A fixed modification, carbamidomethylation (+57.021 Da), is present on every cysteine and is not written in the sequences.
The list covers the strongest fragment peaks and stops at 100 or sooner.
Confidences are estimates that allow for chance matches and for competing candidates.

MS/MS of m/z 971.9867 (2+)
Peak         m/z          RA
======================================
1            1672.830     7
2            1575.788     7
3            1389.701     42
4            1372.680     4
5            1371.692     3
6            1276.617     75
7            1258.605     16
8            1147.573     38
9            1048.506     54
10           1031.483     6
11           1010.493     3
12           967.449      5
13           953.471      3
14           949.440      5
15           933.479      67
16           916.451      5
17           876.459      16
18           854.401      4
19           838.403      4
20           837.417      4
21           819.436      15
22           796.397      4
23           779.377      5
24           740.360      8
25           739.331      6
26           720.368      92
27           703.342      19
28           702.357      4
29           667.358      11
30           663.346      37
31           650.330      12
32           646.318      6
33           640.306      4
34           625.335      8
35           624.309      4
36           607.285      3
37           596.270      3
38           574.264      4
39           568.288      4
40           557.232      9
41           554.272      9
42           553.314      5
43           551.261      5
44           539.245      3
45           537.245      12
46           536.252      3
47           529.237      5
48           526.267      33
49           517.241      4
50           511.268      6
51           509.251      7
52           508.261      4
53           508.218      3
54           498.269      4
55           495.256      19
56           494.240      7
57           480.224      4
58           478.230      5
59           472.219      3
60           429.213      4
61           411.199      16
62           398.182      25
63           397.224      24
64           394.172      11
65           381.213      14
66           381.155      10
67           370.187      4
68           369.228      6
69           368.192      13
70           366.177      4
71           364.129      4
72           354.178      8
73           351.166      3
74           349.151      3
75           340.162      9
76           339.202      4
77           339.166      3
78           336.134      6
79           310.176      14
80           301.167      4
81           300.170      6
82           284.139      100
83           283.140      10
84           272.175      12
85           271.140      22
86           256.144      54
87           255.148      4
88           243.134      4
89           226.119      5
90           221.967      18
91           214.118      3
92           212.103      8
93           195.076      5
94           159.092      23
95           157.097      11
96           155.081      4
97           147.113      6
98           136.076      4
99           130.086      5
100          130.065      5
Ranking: {"GVNPWIEVDGGVGPANAYK": "99%"}
Chemical formula: C88H131N23O27 | Calculated mass: 1941.9585 Da | Precursor mass error: +0.2 ppm | Intensity explained: 82% | Cleavages seen: 16 of 18 | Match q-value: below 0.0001 | Species: Cajanus cajan
Explained peaks: y1-NH3+ at 130.086; Y immonium at 136.076; y1+ at 147.113; internal GP at 155.081; b2+ at 157.097; W immonium at 159.092; internal NP at 212.103; internal VN at 214.118; internal GPA at 226.119; internal IE at 243.134; internal PW-CO at 256.144; b3+ at 271.140; internal WI-CO at 272.175; internal PAN at 283.140; internal PW at 284.139; internal WI at 300.170; y2+ at 310.176; internal GPAN at 340.162; internal NAY at 349.151; b4-NH3+ at 351.166; internal PANA at 354.178; b4+ at 368.192; y3+ at 381.213; internal PWI at 397.224; internal NPW at 398.182; internal WIE at 429.213; y4-NH3+ at 478.230; y4+ at 495.256; internal NPWI at 511.268; internal PANAY at 517.241; internal PWIE at 526.267; b5-NH3+ at 537.245; b5+ at 554.272; internal PWIEV at 625.335; y6-NH3+ at 646.318; b6-NH3+ at 650.330; y6+ at 663.346; b6+ at 667.358; y7-NH3+ at 703.342; y7+ at 720.368; internal PWIEVD at 740.360; b7-NH3+ at 779.377; b7+ at 796.397; y8+ at 819.436; y9+ at 876.459; y10-NH3+ at 916.451; y10+ at 933.479; b9+ at 1010.493; y11-NH3+ at 1031.483; y11+ at 1048.506; y12+ at 1147.573; y13-H2O+ at 1258.605; y13+ at 1276.617; y14-H2O+ at 1371.692; y14-NH3+ at 1372.680; y14+ at 1389.701; y15+ at 1575.788; y16+ at 1672.830

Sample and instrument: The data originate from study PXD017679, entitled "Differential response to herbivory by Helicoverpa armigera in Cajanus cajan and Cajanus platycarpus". Sample: Cajanus cajan. Recorded for this sample: material: leaf. The sample was digested using trypsin. Instrument | Q Exactive HF.